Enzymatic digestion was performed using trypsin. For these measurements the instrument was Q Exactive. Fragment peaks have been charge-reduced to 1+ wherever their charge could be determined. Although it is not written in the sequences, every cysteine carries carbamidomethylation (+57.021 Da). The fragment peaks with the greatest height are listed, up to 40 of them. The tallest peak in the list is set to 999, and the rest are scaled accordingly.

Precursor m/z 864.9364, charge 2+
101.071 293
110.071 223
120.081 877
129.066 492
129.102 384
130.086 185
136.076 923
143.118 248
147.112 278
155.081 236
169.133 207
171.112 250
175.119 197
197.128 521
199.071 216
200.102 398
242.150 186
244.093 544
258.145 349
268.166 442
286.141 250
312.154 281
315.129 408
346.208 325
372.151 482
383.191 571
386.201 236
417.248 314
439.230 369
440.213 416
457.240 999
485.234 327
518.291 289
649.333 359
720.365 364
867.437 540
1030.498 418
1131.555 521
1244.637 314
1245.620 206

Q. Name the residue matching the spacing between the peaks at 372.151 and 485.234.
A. The observed gap, 113.083, agrees with the residue mass of leucine or isoleucine (L/I), 113.084.

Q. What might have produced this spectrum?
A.
- AGADGILTYFAMTAAQK | 0.99

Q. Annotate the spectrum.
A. 101.071 (a2), 120.081 (Imm-F), 129.066 (b2), 129.102 (y1-H2O), 130.086 (y1-NH3), 136.076 (Imm-Y), 143.118 (int(GI-CO)), 147.112 (y1), 171.112 (int(GI)), 200.102 (b3), 244.093 (int(GAD)), 258.145 (y2-NH3), 286.141 (int(DGI)), 315.129 (b4), 346.208 (y3), 372.151 (b5), 417.248 (y4), 457.240 (a6), 485.234 (b6), 518.291 (y5), 649.333 (y6), 720.365 (y7), 867.437 (y8), 1030.498 (y9), 1131.555 (y10), 1244.637 (y11)

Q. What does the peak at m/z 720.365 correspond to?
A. That's y7 at m/z 720.365, in other words the last 7 residues (AMTAAQK), charge 1+.

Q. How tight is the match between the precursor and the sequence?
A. By calculation the m/z is 864.9349, which means an error of +1.7 ppm.

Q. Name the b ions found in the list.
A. b2, b3, b4, b5 and b6.